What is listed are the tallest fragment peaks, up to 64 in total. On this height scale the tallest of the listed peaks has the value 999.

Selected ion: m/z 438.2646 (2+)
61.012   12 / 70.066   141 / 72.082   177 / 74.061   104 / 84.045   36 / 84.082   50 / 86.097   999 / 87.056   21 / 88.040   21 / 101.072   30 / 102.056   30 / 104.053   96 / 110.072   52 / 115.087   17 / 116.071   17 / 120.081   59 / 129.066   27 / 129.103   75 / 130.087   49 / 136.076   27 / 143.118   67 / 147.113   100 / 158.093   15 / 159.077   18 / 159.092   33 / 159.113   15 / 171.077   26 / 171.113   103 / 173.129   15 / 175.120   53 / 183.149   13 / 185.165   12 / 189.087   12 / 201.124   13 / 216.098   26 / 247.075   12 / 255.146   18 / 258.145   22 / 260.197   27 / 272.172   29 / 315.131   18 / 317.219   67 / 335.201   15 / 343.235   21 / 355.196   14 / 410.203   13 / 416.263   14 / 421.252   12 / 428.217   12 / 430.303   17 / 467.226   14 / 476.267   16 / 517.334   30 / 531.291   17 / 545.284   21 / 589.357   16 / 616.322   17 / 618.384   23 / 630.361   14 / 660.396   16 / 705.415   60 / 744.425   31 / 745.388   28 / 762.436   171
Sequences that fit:
1. LGSTSIGIK, 0.99
Mods: none; Molecular formula: C38H70N10O13; Theoretical neutral mass: 874.5124 Da; Intensity explained: 62%; Cleavages seen: 8 of 8; Observed mass: 874.515 Da
Fragment matches:
61.012   12 ? / 70.066   141 ? / 72.082   177 ? / 74.061   104 immonium T / 84.045   36 ? / 84.082   50 immonium K-NH3 / 86.097   999 immonium L/I / 87.056   21 ? / 88.040   21 ? / 101.072   30 ? / 102.056   30 ? / 104.053   96 ? / 110.072   52 ? / 115.087   17 ? / 116.071   17 ? / 120.081   59 ? / 129.066   27 ? / 129.103   75 y1-H2O / 130.087   49 y1-NH3 / 136.076   27 ? / 143.118   67 a2 / 147.113   100 y1 / 158.093   15 ? / 159.077   18 ? / 159.092   33 ? / 159.113   15 ? / 171.077   26 ST-H2O internal / 171.113   103 b2 / 173.129   15 SI-CO internal / 175.120   53 ? / 183.149   13 ? / 185.165   12 ? / 189.087   12 ST internal / 201.124   13 SI internal / 216.098   26 ? / 247.075   12 ? / 255.146   18 ? / 258.145   22 b3 / 260.197   27 y2 / 272.172   29 ? / 315.131   18 ? / 317.219   67 y3 / 335.201   15 ? / 343.235   21 ? / 355.196   14 ? / 410.203   13 ? / 416.263   14 ? / 421.252   12 ? / 428.217   12 b5-H2O / 430.303   17 y4 / 467.226   14 ? / 476.267   16 ? / 517.334   30 y5 / 531.291   17 ? / 545.284   21 ? / 589.357   16 ? / 616.322   17 ? / 618.384   23 y6 / 630.361   14 ? / 660.396   16 ? / 705.415   60 y7 / 744.425   31 y8-H2O / 745.388   28 ? / 762.436   171 y8

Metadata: Protease for the digest: trypsin. The technique used to fragment the peptides was HCD.